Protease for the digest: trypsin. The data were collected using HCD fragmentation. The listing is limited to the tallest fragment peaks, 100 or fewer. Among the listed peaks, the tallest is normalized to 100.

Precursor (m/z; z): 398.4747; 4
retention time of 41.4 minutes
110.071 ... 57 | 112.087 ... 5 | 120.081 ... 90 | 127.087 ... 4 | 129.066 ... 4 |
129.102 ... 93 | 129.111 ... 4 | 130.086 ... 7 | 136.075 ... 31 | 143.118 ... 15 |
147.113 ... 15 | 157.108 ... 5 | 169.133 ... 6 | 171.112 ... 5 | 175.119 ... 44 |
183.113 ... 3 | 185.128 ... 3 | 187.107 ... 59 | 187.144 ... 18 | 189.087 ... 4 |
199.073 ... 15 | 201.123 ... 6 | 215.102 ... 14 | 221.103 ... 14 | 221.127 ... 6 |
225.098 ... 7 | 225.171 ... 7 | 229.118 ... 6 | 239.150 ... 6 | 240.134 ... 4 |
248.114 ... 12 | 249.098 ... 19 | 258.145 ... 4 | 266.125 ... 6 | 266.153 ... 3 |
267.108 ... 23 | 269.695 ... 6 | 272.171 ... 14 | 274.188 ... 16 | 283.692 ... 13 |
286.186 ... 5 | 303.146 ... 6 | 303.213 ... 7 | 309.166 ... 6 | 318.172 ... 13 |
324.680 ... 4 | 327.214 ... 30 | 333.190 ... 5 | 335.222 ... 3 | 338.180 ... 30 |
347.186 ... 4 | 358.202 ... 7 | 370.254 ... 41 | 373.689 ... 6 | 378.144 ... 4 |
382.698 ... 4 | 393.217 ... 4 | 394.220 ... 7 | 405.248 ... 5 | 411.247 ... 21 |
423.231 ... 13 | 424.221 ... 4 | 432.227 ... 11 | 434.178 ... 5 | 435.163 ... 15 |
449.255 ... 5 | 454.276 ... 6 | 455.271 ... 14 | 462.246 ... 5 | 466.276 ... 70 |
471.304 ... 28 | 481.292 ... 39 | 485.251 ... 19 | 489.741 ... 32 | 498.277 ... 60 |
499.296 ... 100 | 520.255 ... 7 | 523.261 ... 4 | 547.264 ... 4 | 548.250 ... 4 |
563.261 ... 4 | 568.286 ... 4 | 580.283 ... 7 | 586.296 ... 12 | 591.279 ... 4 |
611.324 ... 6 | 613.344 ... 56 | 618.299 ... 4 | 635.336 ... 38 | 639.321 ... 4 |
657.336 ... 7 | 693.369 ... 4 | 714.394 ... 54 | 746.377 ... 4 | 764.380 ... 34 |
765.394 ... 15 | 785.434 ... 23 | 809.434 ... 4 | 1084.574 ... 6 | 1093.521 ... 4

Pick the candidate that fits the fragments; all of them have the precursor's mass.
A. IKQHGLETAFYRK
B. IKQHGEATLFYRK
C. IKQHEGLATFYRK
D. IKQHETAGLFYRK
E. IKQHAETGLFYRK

Answer: C

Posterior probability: 99%
Fragment annotation: Imm-H (110.071); Imm-R-NH3 (112.087); Imm-F (120.081); y1-H2O+ (129.102); y1-NH3+ (130.086); Imm-Y (136.075); y1+ (147.113); y2-NH3+ (286.186); y2+ (303.213); b6-H2O++ (338.180); b6++ (347.186); y6++ (393.217); p-NH3++++ (394.220); y3-NH3+ (449.255); y3+ (466.276); int. KQHE (523.261); int. TFYR (568.286); y10++ (611.324); y4+ (613.344); b6+ (693.369); y5+ (714.394); y6+ (785.434); y9+ (1084.574)